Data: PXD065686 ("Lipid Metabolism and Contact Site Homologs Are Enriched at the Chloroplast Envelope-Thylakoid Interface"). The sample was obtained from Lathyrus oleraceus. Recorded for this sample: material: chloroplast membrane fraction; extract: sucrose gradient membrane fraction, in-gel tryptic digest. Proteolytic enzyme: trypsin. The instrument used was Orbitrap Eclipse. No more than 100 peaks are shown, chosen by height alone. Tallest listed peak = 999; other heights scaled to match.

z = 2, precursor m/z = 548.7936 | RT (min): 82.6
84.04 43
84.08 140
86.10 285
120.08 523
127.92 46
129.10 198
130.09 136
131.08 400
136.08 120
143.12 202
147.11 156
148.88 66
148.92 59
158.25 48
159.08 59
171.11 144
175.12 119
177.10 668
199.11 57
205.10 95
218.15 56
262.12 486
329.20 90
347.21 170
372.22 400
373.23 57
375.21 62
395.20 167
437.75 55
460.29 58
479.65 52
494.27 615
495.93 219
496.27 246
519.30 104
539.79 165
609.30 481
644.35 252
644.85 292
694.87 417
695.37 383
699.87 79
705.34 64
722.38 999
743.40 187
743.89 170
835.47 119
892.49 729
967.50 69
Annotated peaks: y_6 = 722.38; y_8 = 892.49; a_2 = 177.10; y_4 = 494.27; F immonium = 120.08; b_3 = 262.12; y_5 = 609.30; L/I immonium = 86.10; internal GI-CO = 143.12; a_4 = 347.21; y_3 = 395.20; p-H2O²⁺ = 539.79; internal GI = 171.11; Y immonium = 136.08; y_1 = 175.12; y_7 = 835.47; b_2 = 205.10; b_4 = 375.21; y_8-H2O²⁺ = 437.75
Possible peptides:
#1 GFGILDVGYR: 0.99
PTMs: none
Formula: C51H77N13O14
Monoisotopic mass: 1095.5713 Da
Intensity explained: 57%
Cleavages seen: 7 of 9
From protein: Photosynthesis system II assembly factor Ycf48/Hcf136-like domain-containing protein (KIW84_074030, A0A9D4ZY36)
Residues: 323-332
Neutral mass: 1095.573 Da